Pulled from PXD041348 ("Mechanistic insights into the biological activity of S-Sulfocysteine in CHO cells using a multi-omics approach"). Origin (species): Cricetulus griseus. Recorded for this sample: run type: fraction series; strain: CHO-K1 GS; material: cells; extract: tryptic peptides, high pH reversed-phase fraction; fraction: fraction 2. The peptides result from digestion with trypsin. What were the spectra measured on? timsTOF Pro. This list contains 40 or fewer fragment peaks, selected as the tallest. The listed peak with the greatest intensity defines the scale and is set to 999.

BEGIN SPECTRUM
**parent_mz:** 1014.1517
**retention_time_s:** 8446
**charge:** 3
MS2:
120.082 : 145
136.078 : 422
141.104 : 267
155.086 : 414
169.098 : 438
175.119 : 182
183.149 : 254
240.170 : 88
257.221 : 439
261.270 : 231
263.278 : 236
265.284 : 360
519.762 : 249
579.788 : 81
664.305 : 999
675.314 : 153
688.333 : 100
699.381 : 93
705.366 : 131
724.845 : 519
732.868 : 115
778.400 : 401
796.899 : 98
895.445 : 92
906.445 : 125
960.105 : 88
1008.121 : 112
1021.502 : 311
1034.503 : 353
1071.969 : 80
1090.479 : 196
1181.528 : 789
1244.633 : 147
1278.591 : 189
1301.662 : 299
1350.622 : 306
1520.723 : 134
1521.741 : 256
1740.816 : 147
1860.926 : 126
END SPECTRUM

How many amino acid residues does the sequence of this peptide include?
Length: 23 residues.

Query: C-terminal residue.
Arginine (R).

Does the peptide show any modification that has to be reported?
Yes - a TMTpro tag on the N-terminus and carbamidomethylation on C6.

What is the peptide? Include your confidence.
  (tmtpro)-YFYDQC(cam)PAVAGYGPIEQLPDYNR (0.99)

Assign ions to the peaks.
y5+ at 664.305, b6+ at 1181.528, int PA at 169.098, immonium Y at 136.078, b3+ at 778.400, y8+ at 1034.503, b5+ at 1021.502, y11+ at 1301.662, int PA-CO at 141.104, y13+ at 1521.741, b7+ at 1278.591, y1+ at 175.119, y10+ at 1244.633, immonium F at 120.082, y12++ at 732.868, y14++ at 796.899